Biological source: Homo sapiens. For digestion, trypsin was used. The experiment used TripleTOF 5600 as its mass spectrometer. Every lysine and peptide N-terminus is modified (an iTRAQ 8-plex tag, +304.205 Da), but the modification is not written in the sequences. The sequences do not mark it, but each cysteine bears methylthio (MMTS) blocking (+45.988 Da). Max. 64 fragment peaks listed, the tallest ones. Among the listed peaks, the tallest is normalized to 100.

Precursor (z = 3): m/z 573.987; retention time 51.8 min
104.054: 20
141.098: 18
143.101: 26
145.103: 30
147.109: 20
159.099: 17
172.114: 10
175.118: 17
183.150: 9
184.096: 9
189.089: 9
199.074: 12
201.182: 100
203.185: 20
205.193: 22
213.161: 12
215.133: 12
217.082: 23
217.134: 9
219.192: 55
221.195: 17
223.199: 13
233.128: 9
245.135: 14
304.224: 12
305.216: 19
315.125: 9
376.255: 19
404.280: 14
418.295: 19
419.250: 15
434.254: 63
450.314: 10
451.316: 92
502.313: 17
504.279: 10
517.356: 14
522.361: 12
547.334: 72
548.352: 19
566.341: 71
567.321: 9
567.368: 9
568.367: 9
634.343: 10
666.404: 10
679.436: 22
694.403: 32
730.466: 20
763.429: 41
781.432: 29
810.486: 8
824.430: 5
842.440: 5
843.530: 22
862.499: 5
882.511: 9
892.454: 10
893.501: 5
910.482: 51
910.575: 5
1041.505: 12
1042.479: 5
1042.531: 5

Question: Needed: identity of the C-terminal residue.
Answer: K (lysine).

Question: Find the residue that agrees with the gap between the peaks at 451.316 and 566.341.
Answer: Subtraction gives 115.025, which matches the residue mass of aspartate (D) (115.027).

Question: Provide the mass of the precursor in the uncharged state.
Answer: Mass (neutral) 1718.939 Da, computed as (m/z − 1.00728) × 3.

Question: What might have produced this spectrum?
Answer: ELFSEMLDK, 0.99

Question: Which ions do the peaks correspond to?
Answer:
104.054 imm(M)
217.082 internal SE
434.254 b1
451.316 y1
547.334 b2
566.341 y2
666.404 a3
679.436 y3
694.403 b3
763.429 b4-H2O
781.432 b4
892.454 b5-H2O
910.482 b5
1041.505 b6

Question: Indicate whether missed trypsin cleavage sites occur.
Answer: Zero.

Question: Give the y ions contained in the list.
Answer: y1, y2 and y3.

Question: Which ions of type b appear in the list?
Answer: b1, b2, b3, b4, b5 and b6.

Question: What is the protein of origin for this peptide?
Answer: Intraflagellar transport protein 27 homolog (IFT27, Q9BW83), residues 69 to 77.